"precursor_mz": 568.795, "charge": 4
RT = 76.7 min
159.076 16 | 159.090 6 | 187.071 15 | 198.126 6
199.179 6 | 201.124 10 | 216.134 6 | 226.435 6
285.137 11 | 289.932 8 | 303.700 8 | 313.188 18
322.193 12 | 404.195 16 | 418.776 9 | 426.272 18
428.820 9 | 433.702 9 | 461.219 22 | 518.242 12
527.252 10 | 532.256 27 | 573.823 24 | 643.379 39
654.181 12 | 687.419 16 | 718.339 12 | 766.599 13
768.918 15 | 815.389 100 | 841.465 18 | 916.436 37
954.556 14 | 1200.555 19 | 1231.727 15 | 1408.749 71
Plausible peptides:
- ADPSKLIALYFHTPWAGPC[+57.0215]K, probability 90%
Mods: carbamidomethylation on C19 | Formula: C107H158N26O27S | Theoretical neutral mass: 2271.1510 Da | Explained intensity: 54% | Cleavages seen: 9 of 19 | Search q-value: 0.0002 | Protein: Monothiol glutaredoxin (GRX3, Q5AF81) | Protein positions: 18-37 | Neutral mass: 2271.151 Da | Order not fixed by the main ion series: A1-D2, P3-Y10, P18-K20
Peak identities: 159.076 a2, 159.090 imm. W, 187.071 b2, 216.134 internal-SK, 285.137 internal-FH, 313.188 internal-PSK, 404.195 y3, 426.272 internal-PSKL, 461.219 y4, 518.242 y9-H2O++, 527.252 y9++, 532.256 y5, 718.339 y6, 768.918 b14-H2O++, 815.389 y7, 916.436 y8, 1200.555 y10

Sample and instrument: Source organism: Candida albicans. Sample conditions: strain: T0; genotype: wild type; material: cells; medium: YPD; time: exponential phase (OD 1.0-1.5). The enzyme used for digestion was trypsin. The instrument was Q Exactive.